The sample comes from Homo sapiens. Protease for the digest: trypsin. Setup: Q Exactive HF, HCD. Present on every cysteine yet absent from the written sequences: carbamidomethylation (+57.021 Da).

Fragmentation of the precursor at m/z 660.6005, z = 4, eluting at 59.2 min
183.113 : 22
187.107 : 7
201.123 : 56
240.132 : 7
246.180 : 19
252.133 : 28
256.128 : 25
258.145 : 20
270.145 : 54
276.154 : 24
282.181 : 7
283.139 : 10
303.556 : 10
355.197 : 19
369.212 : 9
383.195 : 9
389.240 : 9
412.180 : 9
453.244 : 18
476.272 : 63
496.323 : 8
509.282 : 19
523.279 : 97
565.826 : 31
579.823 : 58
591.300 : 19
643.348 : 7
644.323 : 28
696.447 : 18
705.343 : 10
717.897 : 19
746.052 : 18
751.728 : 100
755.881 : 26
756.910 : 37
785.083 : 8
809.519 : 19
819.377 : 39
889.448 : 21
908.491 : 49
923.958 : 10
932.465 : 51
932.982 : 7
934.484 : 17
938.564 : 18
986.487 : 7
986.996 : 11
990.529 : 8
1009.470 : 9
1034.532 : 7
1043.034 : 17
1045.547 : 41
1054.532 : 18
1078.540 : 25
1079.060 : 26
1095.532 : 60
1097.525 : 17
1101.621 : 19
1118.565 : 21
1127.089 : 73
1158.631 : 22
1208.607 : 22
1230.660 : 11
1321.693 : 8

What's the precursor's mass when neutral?
Computed: 2638.373 Da. Method: (m/z − 1.00728) × 4.

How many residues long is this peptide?
A total of 23 residues.

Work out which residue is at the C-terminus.
K = lysine.

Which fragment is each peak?
* 276.154 = y2
* 389.240 = y3
* 476.272 = y4
* 591.300 = y5
* 705.343 = y6
* 819.377 = y7
* 932.465 = y8
* 1095.532 = y9
* 1208.607 = y10
* 986.487 = y16^2+
* 1043.034 = y17^2+
* 1078.540 = y18^2+
* 1127.089 = y19^2+
* 751.728 = y19^3+
* 201.123 = b2
* 258.145 = y2-18
* 1034.532 = y17-17^2+
* 1118.565 = y19-17^2+
* 183.113 = b2-18
* 270.145 = b3-18
* 369.212 = b4-18
* 187.107 = internal SV
* 282.181 = internal PAI
* 355.197 = internal SVPA
* 986.996 = y16^2+ isotope

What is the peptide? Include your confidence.
ISSVPAINNRLEHLYLNNN[Deamidated]SIEK
Conf.: 95%
Next best: none found